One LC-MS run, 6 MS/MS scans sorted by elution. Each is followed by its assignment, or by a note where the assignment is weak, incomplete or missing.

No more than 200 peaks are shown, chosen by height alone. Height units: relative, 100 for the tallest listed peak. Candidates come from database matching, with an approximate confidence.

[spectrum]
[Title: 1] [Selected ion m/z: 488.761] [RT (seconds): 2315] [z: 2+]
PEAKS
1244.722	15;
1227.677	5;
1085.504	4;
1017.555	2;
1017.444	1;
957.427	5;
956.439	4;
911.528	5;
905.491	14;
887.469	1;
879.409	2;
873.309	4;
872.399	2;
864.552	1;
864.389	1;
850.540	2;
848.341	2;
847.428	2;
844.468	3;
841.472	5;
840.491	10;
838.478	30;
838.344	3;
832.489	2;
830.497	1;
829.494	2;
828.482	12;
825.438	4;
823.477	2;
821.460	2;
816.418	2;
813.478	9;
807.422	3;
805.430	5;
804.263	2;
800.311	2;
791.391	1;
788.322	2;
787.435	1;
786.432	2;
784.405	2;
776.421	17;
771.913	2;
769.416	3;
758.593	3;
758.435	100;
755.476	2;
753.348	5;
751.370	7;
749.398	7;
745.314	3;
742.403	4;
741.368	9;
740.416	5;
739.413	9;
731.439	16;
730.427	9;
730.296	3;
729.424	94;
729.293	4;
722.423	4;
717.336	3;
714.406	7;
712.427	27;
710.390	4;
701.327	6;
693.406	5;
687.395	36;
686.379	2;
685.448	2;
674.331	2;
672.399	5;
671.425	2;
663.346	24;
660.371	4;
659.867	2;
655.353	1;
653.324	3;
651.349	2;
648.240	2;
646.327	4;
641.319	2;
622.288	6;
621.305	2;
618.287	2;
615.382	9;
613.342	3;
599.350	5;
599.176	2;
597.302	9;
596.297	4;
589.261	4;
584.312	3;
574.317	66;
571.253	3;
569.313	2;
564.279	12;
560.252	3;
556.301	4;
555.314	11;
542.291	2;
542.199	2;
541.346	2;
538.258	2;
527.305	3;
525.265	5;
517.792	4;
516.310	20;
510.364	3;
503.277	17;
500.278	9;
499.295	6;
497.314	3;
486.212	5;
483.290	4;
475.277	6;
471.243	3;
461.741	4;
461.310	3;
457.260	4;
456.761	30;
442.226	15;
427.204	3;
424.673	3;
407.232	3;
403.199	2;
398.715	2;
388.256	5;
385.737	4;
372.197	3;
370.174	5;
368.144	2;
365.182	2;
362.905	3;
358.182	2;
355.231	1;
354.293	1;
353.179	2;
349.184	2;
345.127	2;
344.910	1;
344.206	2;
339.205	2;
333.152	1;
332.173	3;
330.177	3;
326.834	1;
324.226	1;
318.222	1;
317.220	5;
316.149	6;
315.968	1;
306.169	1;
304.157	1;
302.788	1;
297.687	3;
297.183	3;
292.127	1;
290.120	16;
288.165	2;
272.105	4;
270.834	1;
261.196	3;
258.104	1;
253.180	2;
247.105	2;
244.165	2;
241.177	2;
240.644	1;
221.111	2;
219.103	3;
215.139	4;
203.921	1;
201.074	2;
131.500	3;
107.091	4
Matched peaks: y3 +LGK = 317.220, y4 +A = 388.256, y5 +D = 503.277, y6 +A = 574.317, y7 +I = 687.395, y7++ = 344.206, y8 +A = 758.435, y9 +M[Oxidation] = 905.491, b3 +AM[Oxidation]A = 290.120, b4 +I = 403.199, b6 +AD = 589.261, y6-H2O = 556.301, y9-CH4SO = 841.472, y9-H2O = 887.469, b3-H2O = 272.105, b6-CH4SO = 525.265, b6-H2O = 571.253, b7-CH4SO = 596.297, parent-CH4SO++ = 456.761, y3 isotope = 318.222, parent-CH4SO++ isotope = 457.260
Leading candidate: AM[Oxidation]AIADALGK
Confidence in the match: confident, 99%
Other contenders: none found
Matched intensity: 31%
Probably co-isolated: M[Oxidation]VGGVLVER (2+), giving y4 = 516.310, y5 = 615.382, y6 = 672.399, y7 = 729.424

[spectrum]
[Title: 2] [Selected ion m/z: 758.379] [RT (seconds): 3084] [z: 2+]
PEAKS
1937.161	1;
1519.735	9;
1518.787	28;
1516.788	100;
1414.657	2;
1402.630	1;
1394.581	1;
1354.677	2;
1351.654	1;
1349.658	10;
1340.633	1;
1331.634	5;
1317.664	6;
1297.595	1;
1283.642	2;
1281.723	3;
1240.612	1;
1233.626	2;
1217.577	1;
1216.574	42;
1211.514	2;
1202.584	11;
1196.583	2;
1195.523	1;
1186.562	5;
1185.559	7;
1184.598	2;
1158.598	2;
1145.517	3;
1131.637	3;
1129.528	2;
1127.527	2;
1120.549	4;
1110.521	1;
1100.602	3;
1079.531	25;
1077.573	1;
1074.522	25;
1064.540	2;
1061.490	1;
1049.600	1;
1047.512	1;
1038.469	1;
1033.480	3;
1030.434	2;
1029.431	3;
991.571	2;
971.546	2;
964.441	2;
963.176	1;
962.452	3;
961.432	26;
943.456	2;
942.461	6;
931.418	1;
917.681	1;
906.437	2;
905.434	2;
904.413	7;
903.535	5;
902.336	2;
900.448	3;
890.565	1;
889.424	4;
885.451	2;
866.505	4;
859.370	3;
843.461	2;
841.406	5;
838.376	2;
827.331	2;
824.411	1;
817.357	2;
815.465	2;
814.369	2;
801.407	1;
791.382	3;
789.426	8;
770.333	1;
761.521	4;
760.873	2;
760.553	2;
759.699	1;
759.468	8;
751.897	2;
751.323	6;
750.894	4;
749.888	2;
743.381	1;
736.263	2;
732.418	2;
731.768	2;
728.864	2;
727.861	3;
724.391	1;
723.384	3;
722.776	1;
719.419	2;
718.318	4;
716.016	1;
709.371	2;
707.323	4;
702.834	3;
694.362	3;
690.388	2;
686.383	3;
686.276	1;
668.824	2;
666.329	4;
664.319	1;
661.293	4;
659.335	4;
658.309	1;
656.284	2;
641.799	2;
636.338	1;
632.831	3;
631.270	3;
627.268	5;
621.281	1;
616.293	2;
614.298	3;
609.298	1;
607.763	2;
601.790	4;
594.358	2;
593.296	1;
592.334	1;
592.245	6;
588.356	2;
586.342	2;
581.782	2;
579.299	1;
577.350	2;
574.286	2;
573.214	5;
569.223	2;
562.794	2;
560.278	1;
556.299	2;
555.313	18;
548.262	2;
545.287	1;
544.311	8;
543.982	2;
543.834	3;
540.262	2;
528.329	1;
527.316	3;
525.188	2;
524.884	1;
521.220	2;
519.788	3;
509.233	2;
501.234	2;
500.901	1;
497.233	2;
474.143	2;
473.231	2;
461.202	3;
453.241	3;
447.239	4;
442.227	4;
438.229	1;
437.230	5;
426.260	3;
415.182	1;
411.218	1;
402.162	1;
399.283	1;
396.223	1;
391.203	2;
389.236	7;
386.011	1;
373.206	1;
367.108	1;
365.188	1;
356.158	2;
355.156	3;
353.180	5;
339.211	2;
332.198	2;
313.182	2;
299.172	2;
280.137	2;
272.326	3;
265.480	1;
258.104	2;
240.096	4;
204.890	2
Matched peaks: y3 +IEK = 389.236, y8 = 904.413, y9 +G = 961.432, y10 +L = 1074.522, y11 +Q = 1202.584, y11++ = 601.790, y12 +E = 1331.634, y12++ = 666.329, b4 = 442.227, b5 +L = 555.313, b11 = 1127.527, b12 +I = 1240.612, y11-H2O = 1184.598, y11-NH3 = 1185.559, b13-H2O = 1351.654, a5 = 527.316, y11-NH3 isotope = 1186.562
Leading candidate: IAEQLGDGDEVIEK
Confidence in the match: fairly confident, 90%
Other contenders: none found
Matched intensity: 18%
Organism: Homo sapiens

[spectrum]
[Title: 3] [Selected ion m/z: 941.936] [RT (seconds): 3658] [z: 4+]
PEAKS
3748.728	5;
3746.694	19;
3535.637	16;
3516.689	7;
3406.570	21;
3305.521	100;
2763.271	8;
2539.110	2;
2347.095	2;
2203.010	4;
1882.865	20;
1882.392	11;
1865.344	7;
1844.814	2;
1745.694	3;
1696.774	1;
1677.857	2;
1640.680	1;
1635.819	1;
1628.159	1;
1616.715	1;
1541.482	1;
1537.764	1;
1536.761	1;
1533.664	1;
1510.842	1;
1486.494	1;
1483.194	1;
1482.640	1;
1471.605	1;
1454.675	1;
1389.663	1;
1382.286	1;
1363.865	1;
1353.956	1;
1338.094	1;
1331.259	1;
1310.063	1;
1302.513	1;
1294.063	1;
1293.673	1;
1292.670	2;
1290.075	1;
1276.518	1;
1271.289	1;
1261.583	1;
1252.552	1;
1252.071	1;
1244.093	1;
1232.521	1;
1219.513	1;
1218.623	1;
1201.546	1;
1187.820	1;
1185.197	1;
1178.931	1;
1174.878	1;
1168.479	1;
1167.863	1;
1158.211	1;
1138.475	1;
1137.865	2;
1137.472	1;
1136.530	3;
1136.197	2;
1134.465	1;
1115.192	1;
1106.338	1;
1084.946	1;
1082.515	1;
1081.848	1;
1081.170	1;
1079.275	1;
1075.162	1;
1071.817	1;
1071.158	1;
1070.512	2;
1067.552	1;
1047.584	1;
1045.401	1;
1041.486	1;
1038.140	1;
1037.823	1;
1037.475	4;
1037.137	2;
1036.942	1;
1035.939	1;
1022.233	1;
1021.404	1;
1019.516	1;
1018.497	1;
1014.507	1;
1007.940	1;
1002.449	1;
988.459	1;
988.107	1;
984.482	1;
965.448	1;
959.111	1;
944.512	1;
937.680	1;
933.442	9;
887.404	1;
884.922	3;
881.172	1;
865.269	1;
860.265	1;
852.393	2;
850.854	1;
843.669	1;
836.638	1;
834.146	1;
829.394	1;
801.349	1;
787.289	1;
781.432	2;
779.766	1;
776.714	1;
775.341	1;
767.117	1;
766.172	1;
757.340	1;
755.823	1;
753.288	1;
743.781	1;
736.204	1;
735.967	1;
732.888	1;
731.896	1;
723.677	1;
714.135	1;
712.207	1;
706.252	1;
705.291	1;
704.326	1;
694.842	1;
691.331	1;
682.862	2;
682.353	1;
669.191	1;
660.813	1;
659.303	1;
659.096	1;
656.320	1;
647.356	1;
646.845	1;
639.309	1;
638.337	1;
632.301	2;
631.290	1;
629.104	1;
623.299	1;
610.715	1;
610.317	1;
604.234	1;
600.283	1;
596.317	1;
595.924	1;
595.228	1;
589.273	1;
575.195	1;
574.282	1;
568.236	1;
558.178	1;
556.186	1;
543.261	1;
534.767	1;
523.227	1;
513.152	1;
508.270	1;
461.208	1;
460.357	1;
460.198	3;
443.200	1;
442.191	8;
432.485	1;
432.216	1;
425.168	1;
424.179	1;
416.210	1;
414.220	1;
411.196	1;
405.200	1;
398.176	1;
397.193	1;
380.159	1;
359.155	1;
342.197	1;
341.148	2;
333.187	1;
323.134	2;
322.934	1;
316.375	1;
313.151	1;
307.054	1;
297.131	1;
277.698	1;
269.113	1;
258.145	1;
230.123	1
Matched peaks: y3 +EEK = 405.200, y5 +PE = 631.290, y11 = 1292.670, y11++ = 646.845, y12++ +A = 682.353, y13++ +V = 731.896, y14++ +V = 781.432, y18++ = 1018.497, y24 = 2763.271, y27+++ +M[Oxidation]AQ = 1037.137, y29 +PV = 3305.521, y30 +T = 3406.570, y30+++ = 1136.197, y30++++ = 852.393, b3 +ETQ = 359.155, b4 +T = 460.198, b6 +PV = 656.320, b9 +M[Oxidation]AQ = 1002.449, y2-H2O = 258.145, b3-H2O = 341.148, b4-H2O = 442.191, parent-NH3++++ = 937.680, parent++ = 1882.865, internal PVM[Oxidation]AQ = 543.261, y27+++ isotope = 1037.475, y30+++ isotope = 1136.530, y11 isotope = 1293.673
Leading candidate: ETQTPVM[Oxidation]AQPKEDEEEDDDVVAPKPPIEPEEEK
Confidence in the match: tentative, 60%
Other contenders: something else [tentative, 40%]

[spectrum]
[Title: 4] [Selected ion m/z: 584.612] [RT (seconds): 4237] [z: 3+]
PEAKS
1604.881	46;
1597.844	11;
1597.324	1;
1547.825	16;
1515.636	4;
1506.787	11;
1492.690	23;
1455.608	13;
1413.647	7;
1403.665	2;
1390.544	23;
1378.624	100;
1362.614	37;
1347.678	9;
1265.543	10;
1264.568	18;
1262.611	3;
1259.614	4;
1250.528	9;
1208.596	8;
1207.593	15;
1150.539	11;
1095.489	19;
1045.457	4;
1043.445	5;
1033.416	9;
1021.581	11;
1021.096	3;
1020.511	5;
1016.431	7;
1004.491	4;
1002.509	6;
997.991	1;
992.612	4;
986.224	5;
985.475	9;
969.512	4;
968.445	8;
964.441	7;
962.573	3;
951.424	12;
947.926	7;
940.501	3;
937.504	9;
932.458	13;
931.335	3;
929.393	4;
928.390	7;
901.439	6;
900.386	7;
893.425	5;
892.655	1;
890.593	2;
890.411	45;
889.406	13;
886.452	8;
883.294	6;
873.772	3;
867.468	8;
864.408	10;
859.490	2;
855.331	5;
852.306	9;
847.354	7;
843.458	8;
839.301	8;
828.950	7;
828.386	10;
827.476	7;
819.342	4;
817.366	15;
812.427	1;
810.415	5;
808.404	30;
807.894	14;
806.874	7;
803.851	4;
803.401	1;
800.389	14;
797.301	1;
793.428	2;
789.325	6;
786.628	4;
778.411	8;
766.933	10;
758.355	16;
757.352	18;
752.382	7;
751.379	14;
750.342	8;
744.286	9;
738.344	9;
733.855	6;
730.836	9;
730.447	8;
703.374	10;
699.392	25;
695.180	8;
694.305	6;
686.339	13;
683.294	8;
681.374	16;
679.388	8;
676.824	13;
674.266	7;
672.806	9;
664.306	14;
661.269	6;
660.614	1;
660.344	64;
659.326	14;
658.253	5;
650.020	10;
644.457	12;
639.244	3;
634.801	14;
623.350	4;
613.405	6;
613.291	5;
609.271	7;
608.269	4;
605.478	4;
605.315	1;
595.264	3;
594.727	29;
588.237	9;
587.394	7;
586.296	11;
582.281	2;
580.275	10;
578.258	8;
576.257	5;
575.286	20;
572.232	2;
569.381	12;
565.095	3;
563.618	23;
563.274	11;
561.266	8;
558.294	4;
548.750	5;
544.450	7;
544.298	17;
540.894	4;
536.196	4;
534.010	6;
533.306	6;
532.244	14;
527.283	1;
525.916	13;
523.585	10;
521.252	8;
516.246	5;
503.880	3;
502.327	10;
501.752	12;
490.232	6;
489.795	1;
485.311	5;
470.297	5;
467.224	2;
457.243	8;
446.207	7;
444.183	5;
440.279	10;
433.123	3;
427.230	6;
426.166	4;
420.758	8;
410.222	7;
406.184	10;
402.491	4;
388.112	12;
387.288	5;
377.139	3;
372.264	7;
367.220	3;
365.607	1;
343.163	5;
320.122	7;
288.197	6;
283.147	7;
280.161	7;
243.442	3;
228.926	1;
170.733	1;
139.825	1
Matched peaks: y5 = 660.344, y7 +ND = 889.406, y8 +L = 1002.509, y8++ = 501.752, y9++ +F = 575.286, y10 +D = 1264.568, y11 +N = 1378.624, b6 = 750.342, y6-H2O = 757.352, y8-NH3 = 985.475, y6-H2O isotope = 758.355
Leading candidate: M[Oxidation]LLNDFLNDQNRDK
Confidence in the match: fairly confident, 90%
Other contenders: none found
Matched intensity: 17%
Organism: Homo sapiens

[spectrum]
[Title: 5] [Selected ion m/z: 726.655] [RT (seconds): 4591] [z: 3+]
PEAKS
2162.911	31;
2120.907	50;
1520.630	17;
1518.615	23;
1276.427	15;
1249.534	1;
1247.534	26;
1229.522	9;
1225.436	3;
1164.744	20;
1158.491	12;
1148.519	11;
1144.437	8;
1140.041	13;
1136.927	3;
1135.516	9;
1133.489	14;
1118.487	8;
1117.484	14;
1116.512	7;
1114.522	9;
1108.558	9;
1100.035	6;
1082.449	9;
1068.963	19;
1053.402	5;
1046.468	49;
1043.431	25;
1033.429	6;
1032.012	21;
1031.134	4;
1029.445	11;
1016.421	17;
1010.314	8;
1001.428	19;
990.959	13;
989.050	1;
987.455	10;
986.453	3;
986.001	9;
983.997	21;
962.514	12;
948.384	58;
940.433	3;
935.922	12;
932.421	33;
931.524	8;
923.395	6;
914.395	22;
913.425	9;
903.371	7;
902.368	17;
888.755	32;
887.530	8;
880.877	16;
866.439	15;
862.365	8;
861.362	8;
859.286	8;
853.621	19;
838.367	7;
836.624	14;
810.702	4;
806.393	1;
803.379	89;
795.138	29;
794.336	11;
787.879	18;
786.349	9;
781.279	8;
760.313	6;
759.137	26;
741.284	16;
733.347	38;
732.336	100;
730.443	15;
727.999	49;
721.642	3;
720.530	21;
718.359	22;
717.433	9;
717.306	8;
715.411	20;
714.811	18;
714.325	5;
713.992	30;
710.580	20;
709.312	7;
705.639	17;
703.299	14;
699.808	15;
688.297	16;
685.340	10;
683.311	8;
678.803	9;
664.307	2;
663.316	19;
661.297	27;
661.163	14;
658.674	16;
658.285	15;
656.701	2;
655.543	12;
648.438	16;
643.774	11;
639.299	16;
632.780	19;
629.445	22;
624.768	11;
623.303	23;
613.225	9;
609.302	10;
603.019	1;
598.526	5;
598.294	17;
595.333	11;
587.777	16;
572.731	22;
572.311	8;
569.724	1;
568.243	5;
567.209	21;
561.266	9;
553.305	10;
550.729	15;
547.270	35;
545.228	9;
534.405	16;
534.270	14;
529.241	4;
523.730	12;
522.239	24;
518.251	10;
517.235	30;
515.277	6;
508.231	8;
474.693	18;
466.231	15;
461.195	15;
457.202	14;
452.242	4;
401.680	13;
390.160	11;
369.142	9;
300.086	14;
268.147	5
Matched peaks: y4 = 547.270, y5 +N = 661.297, y6 +A = 732.336, y7 +A = 803.379, y8++ +Q = 466.231, y9 +D = 1046.468, y9++ = 523.730, y10 +A = 1117.484, b8 = 861.362, b9 +S = 948.384, b9++ = 474.693, b12 +LAD = 1247.534, b13++ +Q = 688.297, b17++ = 880.877, y4-H2O = 529.241, y7-NH3 = 786.349, y8-H2O = 913.425, y8-NH3 = 914.395, y9-NH3 = 1029.445, b10-H2O++ = 522.239, b12-H2O = 1229.522, b14-H2O++ = 714.811, b8 isotope = 862.365, y10 isotope = 1118.487
Leading candidate: FFGHGAEDSLADQAANEWGR
Confidence in the match: fairly confident, 90%
Other contenders: none found
Matched intensity: 27%
Organism: Homo sapiens

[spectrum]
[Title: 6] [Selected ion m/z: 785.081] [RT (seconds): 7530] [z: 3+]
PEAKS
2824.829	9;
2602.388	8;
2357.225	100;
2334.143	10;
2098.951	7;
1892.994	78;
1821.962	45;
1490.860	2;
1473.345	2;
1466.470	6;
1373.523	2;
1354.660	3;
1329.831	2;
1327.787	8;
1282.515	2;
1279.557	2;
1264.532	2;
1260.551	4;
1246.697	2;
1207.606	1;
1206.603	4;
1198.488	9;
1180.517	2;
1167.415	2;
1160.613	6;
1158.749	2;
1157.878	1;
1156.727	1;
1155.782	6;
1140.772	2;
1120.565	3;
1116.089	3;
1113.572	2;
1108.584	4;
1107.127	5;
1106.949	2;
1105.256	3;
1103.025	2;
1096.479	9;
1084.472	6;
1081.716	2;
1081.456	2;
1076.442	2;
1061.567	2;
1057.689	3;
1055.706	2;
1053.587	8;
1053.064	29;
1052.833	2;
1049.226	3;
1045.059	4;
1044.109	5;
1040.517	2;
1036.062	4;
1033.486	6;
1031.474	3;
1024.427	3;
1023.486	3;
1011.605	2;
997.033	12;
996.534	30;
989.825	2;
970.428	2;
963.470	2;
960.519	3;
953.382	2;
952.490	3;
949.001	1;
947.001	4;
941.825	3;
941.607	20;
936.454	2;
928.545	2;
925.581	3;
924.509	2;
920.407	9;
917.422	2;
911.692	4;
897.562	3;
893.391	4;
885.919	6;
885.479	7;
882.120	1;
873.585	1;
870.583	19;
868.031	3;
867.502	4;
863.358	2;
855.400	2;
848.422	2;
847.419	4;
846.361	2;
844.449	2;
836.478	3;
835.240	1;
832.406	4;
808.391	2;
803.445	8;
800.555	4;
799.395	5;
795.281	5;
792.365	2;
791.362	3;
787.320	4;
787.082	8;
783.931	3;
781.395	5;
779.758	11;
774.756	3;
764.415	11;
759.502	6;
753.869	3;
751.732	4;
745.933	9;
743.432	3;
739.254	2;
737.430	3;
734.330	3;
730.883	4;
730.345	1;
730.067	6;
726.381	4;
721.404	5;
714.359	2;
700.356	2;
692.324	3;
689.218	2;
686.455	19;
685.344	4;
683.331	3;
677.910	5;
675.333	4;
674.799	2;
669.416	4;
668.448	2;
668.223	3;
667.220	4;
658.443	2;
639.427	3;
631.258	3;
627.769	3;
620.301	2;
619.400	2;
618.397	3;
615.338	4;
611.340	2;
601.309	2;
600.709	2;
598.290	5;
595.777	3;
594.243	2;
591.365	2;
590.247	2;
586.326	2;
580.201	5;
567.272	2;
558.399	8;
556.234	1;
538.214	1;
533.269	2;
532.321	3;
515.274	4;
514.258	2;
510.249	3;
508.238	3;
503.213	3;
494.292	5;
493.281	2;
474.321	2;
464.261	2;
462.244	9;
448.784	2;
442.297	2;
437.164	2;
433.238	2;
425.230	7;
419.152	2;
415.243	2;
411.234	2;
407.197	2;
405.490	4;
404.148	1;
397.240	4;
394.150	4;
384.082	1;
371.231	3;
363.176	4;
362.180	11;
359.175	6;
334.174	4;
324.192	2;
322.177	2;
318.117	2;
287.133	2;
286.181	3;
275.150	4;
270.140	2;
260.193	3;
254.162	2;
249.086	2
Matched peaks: y5 = 558.399, y6 +Q = 686.455, y8 +AI = 870.583, y9 +A = 941.607, y13 = 1327.787, y14 +Y = 1490.860, y14++ = 745.933, y15++ +D = 803.445, y17 +SE = 1821.962, y18 +A = 1892.994, y18++ = 947.001, y19++ +V = 996.534, y20++ +L = 1053.064, b2 +M[Oxidation]T = 249.086, b3 +L = 362.180, b11 = 1198.488, y6-NH3 = 669.416, y14-NH3++ = 737.430, b6-H2O = 601.309, b7-H2O = 730.345, a3 = 334.174, internal LVAS = 371.231, internal YGDT = 437.164, y19++ isotope = 997.033
Leading candidate: M[Oxidation]TLVASEDYGDTLAAIQGLLKK
Confidence in the match: confident, 99%
Other contenders: none found
Matched intensity: 33%
Organism: Homo sapiens

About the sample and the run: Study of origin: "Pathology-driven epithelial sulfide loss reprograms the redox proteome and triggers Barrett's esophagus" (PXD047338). Origin (species): Homo sapiens. Conditions of this sample: material: esophageal biopsy. Proteolysis was carried out with trypsin. Measured on timsTOF Pro 2.